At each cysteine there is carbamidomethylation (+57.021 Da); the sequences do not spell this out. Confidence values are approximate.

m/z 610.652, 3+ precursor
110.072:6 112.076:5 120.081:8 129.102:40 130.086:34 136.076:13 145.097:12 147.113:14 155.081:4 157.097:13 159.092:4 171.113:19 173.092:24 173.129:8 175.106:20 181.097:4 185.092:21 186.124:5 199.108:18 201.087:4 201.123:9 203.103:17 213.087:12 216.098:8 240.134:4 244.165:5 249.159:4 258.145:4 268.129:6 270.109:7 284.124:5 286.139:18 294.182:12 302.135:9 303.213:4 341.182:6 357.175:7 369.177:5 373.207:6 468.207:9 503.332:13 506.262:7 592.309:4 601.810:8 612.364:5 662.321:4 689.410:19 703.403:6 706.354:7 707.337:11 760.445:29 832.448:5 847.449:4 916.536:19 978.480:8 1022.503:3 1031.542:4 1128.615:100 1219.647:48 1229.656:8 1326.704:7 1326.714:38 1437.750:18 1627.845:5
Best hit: TTTAEPTPDGVAWTVRK
Estimated probability: 99%
PTMs: none | Elemental formula: C80H128N22O27 | Intensity explained: 72% | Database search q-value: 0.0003 | Taxon: Brachypodium distachyon | Order taken from the database: T3-E5, P8-D9, G10-V11, T14-V15
Fragment matches:
110.072 6 none
112.076 5 none
120.081 8 none
129.102 40 y1-H2O
130.086 34 y1-NH3
136.076 13 none
145.097 12 internal TA-CO
147.113 14 y1
155.081 4 internal TA-H2O
157.097 13 internal GV
159.092 4 imm. W
171.113 19 internal VA
173.092 24 internal TA
173.129 8 internal TV-CO
175.106 20 a2
181.097 4 internal PT-H2O
185.092 21 b2-H2O
186.124 5 none
199.108 18 internal PT
201.087 4 internal AE
201.123 9 internal TV
203.103 17 b2
213.087 12 internal PD
216.098 8 none
240.134 4 none
244.165 5 none
249.159 4 none
258.145 4 none
268.129 6 none
270.109 7 internal PDG
284.124 5 internal TAE-H2O
286.139 18 b3-H2O
294.182 12 none
302.135 9 internal TAE
303.213 4 y2
341.182 6 none
357.175 7 b4-H2O
369.177 5 internal PDGV
373.207 6 none
468.207 9 internal PTPDG
503.332 13 y4
506.262 7 none
592.309 4 none
601.810 8 none
612.364 5 none
662.321 4 none
689.410 19 y5
703.403 6 none
706.354 7 none
707.337 11 none
760.445 29 y6
832.448 5 none
847.449 4 none
916.536 19 y8
978.480 8 none
1022.503 3 none
1031.542 4 none
1128.615 100 y10
1219.647 48 none
1229.656 8 y11
1326.704 7 none
1326.714 38 y12
1437.750 18 y13-H2O
1627.845 5 y15

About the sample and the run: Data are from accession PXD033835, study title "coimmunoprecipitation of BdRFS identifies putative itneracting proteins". Sample source (organism): Brachypodium distachyon. Co-IP eluates run briefly on 12.5% SDS-PAGE, excised as single band, reduced, alkylated, in-gel trypsin digested; nanoLC on C18 PepMap 25 cm, 30 min gradient; Q Exactive HF-X top-15 DDA with HCD. The sample: material: leaf; health: healthy; extract: co-immunoprecipitation eluate, in-gel trypsin digest. Protease: trypsin. Multiply charged fragments may be listed at their singly charged m/z, since the data were charge-deconvoluted.